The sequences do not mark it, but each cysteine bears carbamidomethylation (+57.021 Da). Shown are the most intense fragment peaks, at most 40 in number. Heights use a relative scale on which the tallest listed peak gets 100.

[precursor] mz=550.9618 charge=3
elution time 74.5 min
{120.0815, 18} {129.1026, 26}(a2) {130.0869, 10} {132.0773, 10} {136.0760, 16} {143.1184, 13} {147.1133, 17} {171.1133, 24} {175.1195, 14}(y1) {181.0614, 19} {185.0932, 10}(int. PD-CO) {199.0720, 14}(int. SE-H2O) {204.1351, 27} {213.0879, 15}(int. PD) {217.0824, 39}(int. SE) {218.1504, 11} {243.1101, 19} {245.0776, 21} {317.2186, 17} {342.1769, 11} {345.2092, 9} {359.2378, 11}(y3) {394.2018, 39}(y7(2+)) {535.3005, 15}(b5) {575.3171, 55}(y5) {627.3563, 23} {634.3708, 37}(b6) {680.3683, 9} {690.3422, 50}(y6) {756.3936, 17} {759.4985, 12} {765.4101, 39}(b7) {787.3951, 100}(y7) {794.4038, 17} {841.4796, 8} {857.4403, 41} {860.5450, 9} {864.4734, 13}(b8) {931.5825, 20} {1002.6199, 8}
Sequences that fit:
  GVLHQVMVPDSEALR	0.99
PTMs: none; Chemical formula: C71H119N21O22S; Calculated mass: 1649.8559 Da; Mass error: +4.6 ppm; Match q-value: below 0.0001; Protein match: DnaJ homolog subfamily C member 11 (Dnajc11, Q5U458); Location: 533-547; Protein's organism: Mus musculus; Measured neutral mass: 1649.864 Da; Order not fixed by the main ion series: G1-Q5, S11-E12, A13-L14
Probably mixed in: DETEFYLGK [z=2] - y1 at 147.1133, y2 at 204.1351, b2 at 245.0776, y3 at 317.2186, y5 at 627.3563, y6 at 756.3936, y7 at 857.4403

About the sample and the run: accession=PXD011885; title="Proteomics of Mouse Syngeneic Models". Sample organism: Mus musculus. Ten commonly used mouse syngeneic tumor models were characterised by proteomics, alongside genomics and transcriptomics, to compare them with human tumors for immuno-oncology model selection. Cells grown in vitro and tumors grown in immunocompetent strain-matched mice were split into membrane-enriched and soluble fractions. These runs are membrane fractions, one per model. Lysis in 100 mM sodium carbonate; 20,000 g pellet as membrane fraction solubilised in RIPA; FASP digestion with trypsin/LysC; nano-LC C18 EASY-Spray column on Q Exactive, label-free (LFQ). Recorded for this sample: strain: A20; tumor type: B cell lymphoma; extract: membrane-enriched fraction. Enzyme used for proteolysis: trypsin. Spectra were recorded on Q Exactive using HCD fragmentation.